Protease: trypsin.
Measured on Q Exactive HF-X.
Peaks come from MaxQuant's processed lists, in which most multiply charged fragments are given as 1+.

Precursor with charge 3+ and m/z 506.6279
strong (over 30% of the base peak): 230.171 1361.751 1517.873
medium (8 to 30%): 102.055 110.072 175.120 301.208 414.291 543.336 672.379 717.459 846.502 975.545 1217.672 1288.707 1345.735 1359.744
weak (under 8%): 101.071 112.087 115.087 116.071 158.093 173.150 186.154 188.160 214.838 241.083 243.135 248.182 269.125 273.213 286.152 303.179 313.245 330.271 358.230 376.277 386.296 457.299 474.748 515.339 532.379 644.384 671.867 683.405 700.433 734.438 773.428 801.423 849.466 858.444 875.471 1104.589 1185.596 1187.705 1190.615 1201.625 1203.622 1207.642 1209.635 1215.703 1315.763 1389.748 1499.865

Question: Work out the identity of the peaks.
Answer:
- 175.120: y1 +R
- 303.179: y2 +Q
- 717.459: y4 +GK[TMT6plex]
- 846.502: y5 +E
- 975.545: y6 +E
- 1104.589: y7 +E
- 1217.672: y8 +L
- 301.208: b1 +[TMT6plex]-A
- 414.291: b2 +L
- 543.336: b3 +E
- 672.379: b4 +E
- 801.423: b5 +E
- 858.444: b6 +G
- 1215.703: b7 +K[TMT6plex]
- 158.093: y1-NH3
- 286.152: y2-NH3
- 700.433: y4-NH3
- 273.213: a1
- 386.296: a2
- 515.339: a3
- 644.384: a4
- 773.428: a5
- 1187.705: a7
- 1517.873: prec
- 101.071: imm. Q
- 102.055: imm. E
- 112.087: imm. R-NH3
- 230.171: tag ion

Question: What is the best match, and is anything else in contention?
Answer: [TMT6plex]-ALEEEGK[TMT6plex]QR
Confidence: confident
Other contenders: n/a

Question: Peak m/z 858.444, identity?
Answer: The m/z 858.444 peak is b6, meaning the first 6 residues (ALEEEG), charge 1+.